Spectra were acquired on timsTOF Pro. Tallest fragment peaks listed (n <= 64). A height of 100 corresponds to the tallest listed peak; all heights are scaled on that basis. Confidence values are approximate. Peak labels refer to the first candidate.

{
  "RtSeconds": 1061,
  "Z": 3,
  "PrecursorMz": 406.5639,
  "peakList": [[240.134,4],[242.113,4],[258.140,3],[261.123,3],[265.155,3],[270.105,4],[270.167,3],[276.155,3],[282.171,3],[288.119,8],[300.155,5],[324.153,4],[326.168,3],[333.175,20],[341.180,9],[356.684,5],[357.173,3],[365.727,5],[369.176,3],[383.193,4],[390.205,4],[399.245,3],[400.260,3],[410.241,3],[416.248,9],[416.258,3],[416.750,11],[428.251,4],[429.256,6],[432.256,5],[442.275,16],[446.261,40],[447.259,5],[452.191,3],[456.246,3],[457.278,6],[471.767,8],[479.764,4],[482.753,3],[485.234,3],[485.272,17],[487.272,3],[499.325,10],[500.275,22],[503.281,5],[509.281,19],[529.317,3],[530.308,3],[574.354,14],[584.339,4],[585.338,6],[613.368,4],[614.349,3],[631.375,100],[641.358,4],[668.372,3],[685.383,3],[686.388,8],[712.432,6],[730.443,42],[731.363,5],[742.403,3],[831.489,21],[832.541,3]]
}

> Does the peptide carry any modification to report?
Modifications to report: none.

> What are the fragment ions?
276.155,y2 +EK
333.175,y3 +G
446.261,y4 +L
574.354,y5 +K
631.375,y6 +G
730.443,y7 +V
365.727,y7(2+)
831.489,y8 +T
416.248,y8(2+)
509.281,y10(2+) +GE
258.140,b3 +SIG
471.767,b10(2+)
428.251,y4-H2O
613.368,y6-H2O
614.349,y6-NH3
712.432,y7-H2O
500.275,y10-H2O(2+)
240.134,b3-H2O
369.176,b4-H2O
270.105,internal-GET-H2O
288.119,internal-GET
300.155,internal-IGE

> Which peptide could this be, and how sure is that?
{"SIGETVGKLGEK": "secure"}